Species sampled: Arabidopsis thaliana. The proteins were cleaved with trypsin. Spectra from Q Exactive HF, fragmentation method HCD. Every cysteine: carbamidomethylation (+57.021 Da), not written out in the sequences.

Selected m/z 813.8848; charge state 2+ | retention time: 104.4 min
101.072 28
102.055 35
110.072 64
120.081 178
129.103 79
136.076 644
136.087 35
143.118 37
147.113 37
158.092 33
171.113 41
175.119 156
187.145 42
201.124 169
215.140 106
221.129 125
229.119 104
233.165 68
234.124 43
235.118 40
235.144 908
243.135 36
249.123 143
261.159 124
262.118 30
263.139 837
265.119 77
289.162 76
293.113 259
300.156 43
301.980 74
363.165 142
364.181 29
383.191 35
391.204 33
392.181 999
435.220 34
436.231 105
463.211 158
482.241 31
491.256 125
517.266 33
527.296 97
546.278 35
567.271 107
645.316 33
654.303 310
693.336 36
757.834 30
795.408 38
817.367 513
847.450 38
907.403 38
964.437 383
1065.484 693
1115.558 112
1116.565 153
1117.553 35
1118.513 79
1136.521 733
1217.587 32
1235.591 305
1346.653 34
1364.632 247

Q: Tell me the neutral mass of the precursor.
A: From (m/z − 1.00728) × 2 we get 1625.755 Da.

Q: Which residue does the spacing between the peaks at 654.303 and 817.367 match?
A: The observed gap, 163.064, agrees with the residue mass of tyrosine (Y), 163.063.

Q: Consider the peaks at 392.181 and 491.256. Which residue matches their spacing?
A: Gap of 99.075 observed, consistent with residue mass 99.068 for valine (V).

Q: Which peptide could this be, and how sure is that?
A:
* VYEVATFYSMFNR - 99%

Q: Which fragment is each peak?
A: 175.119 [y1 +R] | 289.162 [y2 +N] | 436.231 [y3 +F] | 567.271 [y4 +M] | 654.303 [y5 +S] | 817.367 [y6 +Y] | 964.437 [y7 +F] | 1065.484 [y8 +T] | 1136.521 [y9 +A] | 1235.591 [y10 +V] | 1364.632 [y11 +E] | 263.139 [b2 +VY] | 392.181 [b3 +E] | 491.256 [b4 +V] | 158.092 [y1-NH3] | 1118.513 [y9-H2O] | 1217.587 [y10-H2O] | 235.144 [a2] | 143.118 [internal VA-CO] | 171.113 [internal VA] | 201.124 [internal EV-CO] | 221.129 [internal TF-CO] | 229.119 [internal EV] | 234.124 [internal FN-CO] | 249.123 [internal TF] | 262.118 [internal FN] | 265.119 [internal YE-CO] | 293.113 [internal YE] | 300.156 [internal EVA] | 102.055 [Imm-E] | 120.081 [Imm-F] | 136.076 [Imm-Y]

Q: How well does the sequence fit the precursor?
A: The calculated value is m/z 813.8847, and the resulting error is +0.1 ppm.

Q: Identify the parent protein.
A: NADH dehydrogenase [ubiquinone] flavoprotein 2, mitochondrial (At4g02580, O22769), residues 107 to 119; number of other genes with the same peptide: 2.